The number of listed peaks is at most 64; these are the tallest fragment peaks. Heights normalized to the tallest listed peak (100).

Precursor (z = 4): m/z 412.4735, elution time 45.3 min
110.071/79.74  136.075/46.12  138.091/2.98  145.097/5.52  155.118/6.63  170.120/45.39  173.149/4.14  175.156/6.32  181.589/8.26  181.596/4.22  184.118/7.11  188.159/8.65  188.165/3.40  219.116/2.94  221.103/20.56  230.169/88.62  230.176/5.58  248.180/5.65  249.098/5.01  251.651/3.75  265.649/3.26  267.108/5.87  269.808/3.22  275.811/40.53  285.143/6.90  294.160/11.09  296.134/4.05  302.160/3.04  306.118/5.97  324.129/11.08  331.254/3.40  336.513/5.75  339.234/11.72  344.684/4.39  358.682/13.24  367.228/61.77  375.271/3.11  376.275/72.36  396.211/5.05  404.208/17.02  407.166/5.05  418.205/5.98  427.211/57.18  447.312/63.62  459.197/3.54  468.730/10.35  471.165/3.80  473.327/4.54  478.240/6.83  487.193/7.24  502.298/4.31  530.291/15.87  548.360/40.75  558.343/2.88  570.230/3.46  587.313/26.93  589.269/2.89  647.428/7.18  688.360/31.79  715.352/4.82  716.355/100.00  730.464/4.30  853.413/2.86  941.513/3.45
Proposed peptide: (+229.16)-HYGEHM(+15.99)VTAK(+229.16) (prob. 99%)
Formula: C67[13C]8H117N17[15N]2O20S; Monoisotopic mass: 1645.8652 Da; Matched intensity: 75%; Cleavages seen: 9 of 9; Residues the ladder does not order: none
Peak annotations: y1 = 376.275, y2 = 447.312, y3 = 548.360, y4 = 647.428, b1 = 367.228, b1++ = 184.118, b2 = 530.291, b2++ = 265.649, b3 = 587.313, b3++ = 294.160, b4 = 716.355, b4++ = 358.682, b5 = 853.413, b5++ = 427.211, b5+++ = 285.143, y5-CH4SO = 730.464, b5-H2O++ = 418.205, a1 = 339.234, a2 = 502.298, a4 = 688.360, EH-H2O internal = 249.098, EH internal = 267.108, GEH-H2O internal = 306.118, GEH internal = 324.129, GEHM(+15.99) internal = 471.165, YGEH internal = 487.193, imm H = 110.071, imm Y = 136.075, whole tag = 230.169

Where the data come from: The sample is from Sus scrofa domesticus. Sample conditions: material: lung tissue; tmt mix: control and hydrogen sulfide inhalation lung samples; fraction: fraction 4. Digestion enzyme: trypsin. Precursors were fragmented using HCD; instrument: Orbitrap Fusion Lumos.